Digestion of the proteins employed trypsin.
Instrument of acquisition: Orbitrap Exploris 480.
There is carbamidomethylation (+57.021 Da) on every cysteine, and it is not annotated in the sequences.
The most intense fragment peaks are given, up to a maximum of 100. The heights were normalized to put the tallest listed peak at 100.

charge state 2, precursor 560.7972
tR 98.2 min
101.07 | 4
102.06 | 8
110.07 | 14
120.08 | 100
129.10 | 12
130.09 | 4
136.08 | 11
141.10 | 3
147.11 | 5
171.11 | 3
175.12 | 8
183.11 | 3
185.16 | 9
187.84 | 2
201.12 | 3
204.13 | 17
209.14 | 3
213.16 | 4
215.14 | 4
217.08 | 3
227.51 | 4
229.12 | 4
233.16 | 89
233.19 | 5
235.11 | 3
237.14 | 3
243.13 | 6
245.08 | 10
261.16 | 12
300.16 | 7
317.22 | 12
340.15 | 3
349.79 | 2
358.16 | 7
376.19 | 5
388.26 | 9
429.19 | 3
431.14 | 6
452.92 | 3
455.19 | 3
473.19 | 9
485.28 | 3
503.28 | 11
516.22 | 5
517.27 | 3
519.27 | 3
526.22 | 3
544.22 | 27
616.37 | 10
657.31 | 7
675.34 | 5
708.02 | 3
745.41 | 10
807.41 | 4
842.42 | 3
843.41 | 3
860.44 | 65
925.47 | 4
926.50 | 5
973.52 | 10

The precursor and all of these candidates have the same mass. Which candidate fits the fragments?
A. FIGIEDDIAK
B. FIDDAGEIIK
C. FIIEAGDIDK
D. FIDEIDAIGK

Candidate D, FIDEIDAIGK. b and y ions matched in the spectrum: 5 for A, 6 for B, 5 for C and 11 for D.

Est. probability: 99%
Fragment assignments:
mz,ion
147.11,y1
204.13,y2
317.22,y3
388.26,y4
503.28,y5
616.37,y6
745.41,y7
860.44,y8
973.52,y9
261.16,b2
376.19,b3
129.10,y1-H2O
130.09,y1-NH3
485.28,y5-H2O
842.42,y8-H2O
843.41,y8-NH3
233.16,a2
171.11,int. IG
201.12,int. ID-CO
215.14,int. EI-CO
217.08,int. DE-CO
229.12,int. ID
243.13,int. EI
245.08,int. DE
300.16,int. IDA
340.15,int. IDE-H2O
358.16,int. IDE
473.19,int. DEID
102.06,immonium E
120.08,immonium F